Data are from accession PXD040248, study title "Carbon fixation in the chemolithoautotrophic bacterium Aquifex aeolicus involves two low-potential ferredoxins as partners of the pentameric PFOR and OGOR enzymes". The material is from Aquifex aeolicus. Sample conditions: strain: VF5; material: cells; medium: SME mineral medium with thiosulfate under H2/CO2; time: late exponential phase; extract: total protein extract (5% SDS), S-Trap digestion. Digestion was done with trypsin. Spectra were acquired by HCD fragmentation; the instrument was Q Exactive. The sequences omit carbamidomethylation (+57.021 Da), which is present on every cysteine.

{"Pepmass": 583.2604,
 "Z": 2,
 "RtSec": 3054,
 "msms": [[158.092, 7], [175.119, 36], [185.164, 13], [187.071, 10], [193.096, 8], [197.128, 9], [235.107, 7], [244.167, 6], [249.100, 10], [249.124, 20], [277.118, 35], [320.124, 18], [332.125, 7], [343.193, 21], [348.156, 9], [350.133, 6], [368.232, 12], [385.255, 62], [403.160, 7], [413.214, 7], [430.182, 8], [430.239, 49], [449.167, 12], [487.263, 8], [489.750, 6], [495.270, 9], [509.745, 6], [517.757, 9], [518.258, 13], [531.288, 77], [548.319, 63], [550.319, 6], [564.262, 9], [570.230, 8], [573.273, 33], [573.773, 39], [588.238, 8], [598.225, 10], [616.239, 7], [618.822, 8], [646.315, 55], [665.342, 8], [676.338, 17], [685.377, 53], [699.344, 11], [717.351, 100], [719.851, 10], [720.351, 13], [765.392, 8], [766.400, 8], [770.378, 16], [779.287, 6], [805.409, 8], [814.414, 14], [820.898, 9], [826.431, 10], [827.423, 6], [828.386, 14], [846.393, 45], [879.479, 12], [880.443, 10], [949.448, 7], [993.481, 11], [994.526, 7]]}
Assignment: GDFEADTPTGR
Match probability: 99%
Formula: C48H72N14O20
Theoretical neutral mass: 1164.5047 Da
Precursor error: +1.3 ppm
Bonds covered: 6 of 10
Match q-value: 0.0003
Protein match: Transketolase (tkt, O67642)
Location: 416-426
Specificity: one end was not made by the enzyme
Residues the ladder does not order: G1-F3, P8-G10
Marked peaks: 717.351: y7 | 531.288: y5 | 646.315: y6 | 430.239: y4 | 846.393: y8 | 175.119: y1 | 320.124: b3 | 828.386: y8-H2O | 449.167: b4 | 699.344: y7-H2O | 348.156: int FEA | 158.092: y1-NH3 | 413.214: y4-NH3